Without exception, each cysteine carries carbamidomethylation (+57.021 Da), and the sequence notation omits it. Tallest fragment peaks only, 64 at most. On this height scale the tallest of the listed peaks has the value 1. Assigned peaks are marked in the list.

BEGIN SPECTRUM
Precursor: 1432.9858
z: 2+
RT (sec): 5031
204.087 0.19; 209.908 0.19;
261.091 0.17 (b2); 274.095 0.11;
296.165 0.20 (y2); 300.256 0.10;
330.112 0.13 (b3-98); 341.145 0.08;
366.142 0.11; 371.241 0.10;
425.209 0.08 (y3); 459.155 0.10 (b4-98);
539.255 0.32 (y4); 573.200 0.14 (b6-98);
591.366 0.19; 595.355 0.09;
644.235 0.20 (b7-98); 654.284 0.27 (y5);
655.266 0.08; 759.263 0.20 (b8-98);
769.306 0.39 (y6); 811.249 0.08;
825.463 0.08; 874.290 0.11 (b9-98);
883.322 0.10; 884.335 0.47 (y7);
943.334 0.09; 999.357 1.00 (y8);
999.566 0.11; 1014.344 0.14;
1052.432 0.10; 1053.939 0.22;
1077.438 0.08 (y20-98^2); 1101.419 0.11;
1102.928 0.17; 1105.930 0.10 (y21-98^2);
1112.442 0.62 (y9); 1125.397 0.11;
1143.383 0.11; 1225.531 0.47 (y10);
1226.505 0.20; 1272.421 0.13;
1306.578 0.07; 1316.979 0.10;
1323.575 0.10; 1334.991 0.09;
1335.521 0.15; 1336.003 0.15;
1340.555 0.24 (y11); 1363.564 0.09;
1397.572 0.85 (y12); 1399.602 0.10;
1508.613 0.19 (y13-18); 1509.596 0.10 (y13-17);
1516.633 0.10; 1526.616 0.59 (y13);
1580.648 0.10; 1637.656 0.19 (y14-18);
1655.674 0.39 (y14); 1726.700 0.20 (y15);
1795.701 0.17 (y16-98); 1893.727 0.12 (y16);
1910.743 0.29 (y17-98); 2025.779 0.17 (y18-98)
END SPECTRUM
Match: MES[+79.9663]EGGADDS[+79.9663]AEEGDLLDDDDNEDR[+6.0201], probability 0.99
PTMs: phosphorylation on S3, phosphorylation on S10 and a heavy SILAC label on R25; Chemical formula: C96[13C]6H157N29O61P2S; Theoretical neutral mass: 2863.9472 Da; Backbone bonds with an ion: 16 of 24; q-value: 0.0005; Source protein: Heterogeneous nuclear ribonucleoproteins C1/C2 (HNRNPC, P07910); Taxon: Homo sapiens; Neutral mass: 2863.957 Da

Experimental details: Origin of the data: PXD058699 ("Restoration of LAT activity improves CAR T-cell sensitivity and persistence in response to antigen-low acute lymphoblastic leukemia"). Sample species: Homo sapiens. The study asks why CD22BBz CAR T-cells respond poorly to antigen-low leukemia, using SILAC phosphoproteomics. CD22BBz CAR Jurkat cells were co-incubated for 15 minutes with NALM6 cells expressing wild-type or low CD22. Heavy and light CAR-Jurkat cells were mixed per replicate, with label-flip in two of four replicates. The peptides result from digestion with trypsin. The spectra come from Q Exactive HF-X, and fragmentation was by HCD.